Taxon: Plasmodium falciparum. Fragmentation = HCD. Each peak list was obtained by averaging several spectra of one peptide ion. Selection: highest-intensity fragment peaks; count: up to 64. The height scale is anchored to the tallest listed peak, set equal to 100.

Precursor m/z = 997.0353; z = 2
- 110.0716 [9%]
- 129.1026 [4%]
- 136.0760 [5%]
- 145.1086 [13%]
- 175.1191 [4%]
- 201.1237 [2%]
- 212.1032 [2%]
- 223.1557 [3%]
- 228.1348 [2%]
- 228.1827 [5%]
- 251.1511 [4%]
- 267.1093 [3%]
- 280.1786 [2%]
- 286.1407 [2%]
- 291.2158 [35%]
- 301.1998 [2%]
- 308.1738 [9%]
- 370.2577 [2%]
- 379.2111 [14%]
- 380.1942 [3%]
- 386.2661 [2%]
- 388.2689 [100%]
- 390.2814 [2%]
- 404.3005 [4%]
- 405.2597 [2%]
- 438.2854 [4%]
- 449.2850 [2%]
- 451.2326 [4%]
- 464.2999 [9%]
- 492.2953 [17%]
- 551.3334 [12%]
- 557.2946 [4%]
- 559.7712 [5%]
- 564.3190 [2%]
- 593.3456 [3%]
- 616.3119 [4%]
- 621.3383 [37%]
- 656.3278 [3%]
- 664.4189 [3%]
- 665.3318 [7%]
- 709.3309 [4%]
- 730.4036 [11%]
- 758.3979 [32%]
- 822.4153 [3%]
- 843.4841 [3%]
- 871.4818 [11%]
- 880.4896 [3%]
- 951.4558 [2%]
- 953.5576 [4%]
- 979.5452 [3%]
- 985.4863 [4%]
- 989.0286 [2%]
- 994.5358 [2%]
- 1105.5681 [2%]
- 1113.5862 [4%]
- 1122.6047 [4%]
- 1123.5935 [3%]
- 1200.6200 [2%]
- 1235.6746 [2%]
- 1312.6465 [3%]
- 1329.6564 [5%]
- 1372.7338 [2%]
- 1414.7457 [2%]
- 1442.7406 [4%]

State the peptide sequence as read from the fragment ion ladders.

In neutral form, the 2+ precursor at m/z 997.0353 has a mass of 1992.056 Da.

Starting from water plus a proton (19.018), the y series reads from the C-terminus:
y1 291.2158: +272.1980 = K(+144.10)
y2 388.2689: +97.0531 = P
y3 551.3334: +163.0645 = Y
y4 664.4189: +113.0855 = L/I
y6 880.4896: +216.0707 = a gap (could be D + T, or E + S, in either order)
y7 994.5358: +114.0462 = N
y8 1122.6047: +128.0689 = Q
y9 1235.6746: +113.0699 = L/I
y10 1372.7338: +137.0592 = H
Whole peptide (MH+) minus the last y ion: 620.33 = a gap that this step does not resolve

b ladder (N-terminus first), start = proton (1.007):
b1 308.1738: +307.1665 = Y with the terminal +144.10
b2 379.2111: +71.0373 = A
b3 492.2953: +113.0842 = L/I
b4 621.3383: +129.0430 = E
b5 758.3979: +137.0596 = H
b6 871.4818: +113.0839 = L/I
b8 1113.5862: +242.1044 = a gap (could be N + Q, in either order)
b9 1200.6200: +87.0338 = S
b10 1329.6564: +129.0364 = E
b11 1442.7406: +113.0842 = L/I
From: last b ion; to: whole peptide (MH+ - H2O); difference: 532.31 = a gap that this step does not resolve

The matched sequence, [+144.1021]-YALEHIQNSELYPK[+144.1021], has a theoretical mass of 1992.056 Da. The mass differences alone cannot distinguish L from I.

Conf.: 99%
Labelled peaks: y1 = 291.2158, y2 = 388.2689, y3 = 551.3334, y4 = 664.4189, y6 = 880.4896, y7 = 994.5358, y8 = 1122.6047, y9 = 1235.6746, y10 = 1372.7338, b1 = 308.1738, b2 = 379.2111, b3 = 492.2953, b4 = 621.3383, b5 = 758.3979, b6 = 871.4818, b8 = 1113.5862, b8 2+ = 557.2946, b9 = 1200.6200, b10 = 1329.6564, b10 2+ = 665.3318, b11 = 1442.7406, y2-H2O = 370.2577, y8-NH3 = 1105.5681, b10-NH3 = 1312.6465, b10-H2O 2+ = 656.3278, a1 = 280.1786, a3 = 464.2999, a4 = 593.3456, a5 = 730.4036, a6 = 843.4841, a11 = 1414.7457, internal HI-CO = 223.1557, internal HI = 251.1511, internal EH = 267.1093, internal LEH = 380.1942, internal ALEH = 451.2326, immonium H = 110.0716, immonium Y = 136.0760, tag ion = 145.1086, y8 isotope = 1123.5935